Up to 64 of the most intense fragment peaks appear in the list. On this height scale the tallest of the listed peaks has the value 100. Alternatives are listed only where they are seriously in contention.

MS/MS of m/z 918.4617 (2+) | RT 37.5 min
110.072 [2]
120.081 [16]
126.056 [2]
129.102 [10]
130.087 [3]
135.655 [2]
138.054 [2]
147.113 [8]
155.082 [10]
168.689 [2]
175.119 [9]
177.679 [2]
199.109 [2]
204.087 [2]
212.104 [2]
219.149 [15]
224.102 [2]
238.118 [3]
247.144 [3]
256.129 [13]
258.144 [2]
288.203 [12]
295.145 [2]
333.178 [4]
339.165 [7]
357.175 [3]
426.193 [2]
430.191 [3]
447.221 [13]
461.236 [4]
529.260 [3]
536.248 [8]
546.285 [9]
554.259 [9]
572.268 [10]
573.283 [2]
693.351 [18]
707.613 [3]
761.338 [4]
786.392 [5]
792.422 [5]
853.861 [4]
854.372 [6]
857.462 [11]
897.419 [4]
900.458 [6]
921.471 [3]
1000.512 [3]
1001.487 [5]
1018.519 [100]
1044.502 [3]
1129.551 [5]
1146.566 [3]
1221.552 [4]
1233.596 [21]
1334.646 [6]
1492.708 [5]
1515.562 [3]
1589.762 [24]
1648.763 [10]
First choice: FVPGTTSQPEVFVNGEK
Match probability: 99%
Not ruled out: nothing close
Modified residues: none | Chemical formula: C83H126N20O27 | Theoretical neutral mass: 1834.9101 Da | Error: -0.7 ppm | Matched intensity: 73% | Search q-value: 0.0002 | Residues whose order the peaks leave open: F1-V2, G4-T5, G15-E16
Peak labels:
120.081: imm. F
129.102: y1-H2O
130.087: y1-NH3
147.113: y1
155.082: internal-PG
219.149: a2
238.118: internal-PGT-H2O
247.144: b2
256.129: internal-PGT
258.144: y2-H2O
333.178: y3
357.175: internal-PGTT
430.191: y4-NH3
447.221: y4
461.236: y8 2+
529.260: y5-NH3
546.285: y5
572.268: internal-PGTTSQ
693.351: y6
786.392: y15-H2O 2+
792.422: y7
921.471: y8
1000.512: y9-H2O
1001.487: y9-NH3
1018.519: y9
1044.502: b10
1129.551: y10-NH3
1146.566: y10
1233.596: y11
1334.646: y12
1492.708: y14
1589.762: y15

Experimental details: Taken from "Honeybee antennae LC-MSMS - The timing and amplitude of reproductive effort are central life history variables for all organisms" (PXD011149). The biological source of the sample is Apis mellifera. Protease: trypsin. Which instrument? Q Exactive.